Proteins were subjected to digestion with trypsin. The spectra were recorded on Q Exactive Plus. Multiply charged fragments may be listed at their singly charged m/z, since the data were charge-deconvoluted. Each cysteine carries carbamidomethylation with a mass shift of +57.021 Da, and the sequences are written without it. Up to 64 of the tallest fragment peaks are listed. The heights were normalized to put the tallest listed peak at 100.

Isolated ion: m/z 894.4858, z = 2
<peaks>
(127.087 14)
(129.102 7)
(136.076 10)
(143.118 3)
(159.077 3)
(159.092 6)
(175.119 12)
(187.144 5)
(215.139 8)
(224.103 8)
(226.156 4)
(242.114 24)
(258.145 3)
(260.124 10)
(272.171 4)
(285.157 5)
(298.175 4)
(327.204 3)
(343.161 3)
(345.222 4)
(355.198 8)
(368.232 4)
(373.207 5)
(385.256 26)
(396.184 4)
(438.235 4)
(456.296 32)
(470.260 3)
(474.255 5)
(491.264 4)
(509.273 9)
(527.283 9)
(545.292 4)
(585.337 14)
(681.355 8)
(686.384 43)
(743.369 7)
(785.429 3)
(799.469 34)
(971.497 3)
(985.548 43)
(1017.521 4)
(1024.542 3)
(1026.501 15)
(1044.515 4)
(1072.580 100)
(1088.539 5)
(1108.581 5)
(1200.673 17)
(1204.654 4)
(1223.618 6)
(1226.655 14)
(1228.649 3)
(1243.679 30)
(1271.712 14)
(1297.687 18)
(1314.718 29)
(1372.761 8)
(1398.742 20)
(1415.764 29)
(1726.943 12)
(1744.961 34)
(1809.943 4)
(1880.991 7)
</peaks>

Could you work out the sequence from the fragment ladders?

The neutral mass is 1786.957 Da for the 2+ precursor at m/z 894.4858.

y ions read from the C-terminal end; the starting point is water plus a proton (19.018):
y1 175.119: +156.101 = R
y3 385.256: +210.137 = perhaps L/I + P (order unknown)
y4 456.296: +71.040 = A
y5 585.337: +129.041 = E
y6 686.384: +101.047 = T
y7 799.469: +113.085 = L/I
y8 985.548: +186.079 = W
y9 1072.580: +87.032 = S
y10 1243.679: +171.099 = K(+43.01)
y11 1314.718: +71.039 = A
y12 1415.764: +101.046 = T
From the end of the y ladder to the whole peptide (MH+): 372.20 = an unread stretch

b series, N-terminal end first, starting from the mass of a proton (1.007):
b2 159.077: +158.070 = perhaps A + S, or G + T (order unknown)
b3 260.124: +101.047 = T
b4 373.207: +113.083 = L/I
b5 474.255: +101.048 = T
b6 545.292: +71.037 = A

These singly charged ions give only part of the sequence: {158.070}TLTAK[Carbamyl]SWLTEA{210.137}R. L = Leu or Ile.

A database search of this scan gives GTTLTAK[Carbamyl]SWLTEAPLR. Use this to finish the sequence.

158.070 Da is GT, whose residues add up to 158.069.
210.137 Da is PL, whose residues add up to 210.137.
Its calculated mass is 1786.958 Da, and the precursor gives 1786.957.

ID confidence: 0.90
Peak assignments: 1072.580 is y9, 686.384 is y6, 985.548 is y8, 799.469 is y7, 456.296 is y4, 1243.679 is y10, 1415.764 is y12, 1314.718 is y11, 385.256 is y3, 242.114 is b3-H2O, 1398.742 is y12-NH3, 1297.687 is y11-NH3, 1226.655 is y10-NH3, 585.337 is y5, 175.119 is y1, 260.124 is b3, 527.283 is b6-H2O, 355.198 is b4-H2O, 215.139 is int TL, 159.092 is imm. W, 187.144 is int TL-CO, 474.255 is b5, 373.207 is b4, 545.292 is b6, 368.232 is y3-NH3, 971.497 is b9-H2O, 159.077 is b2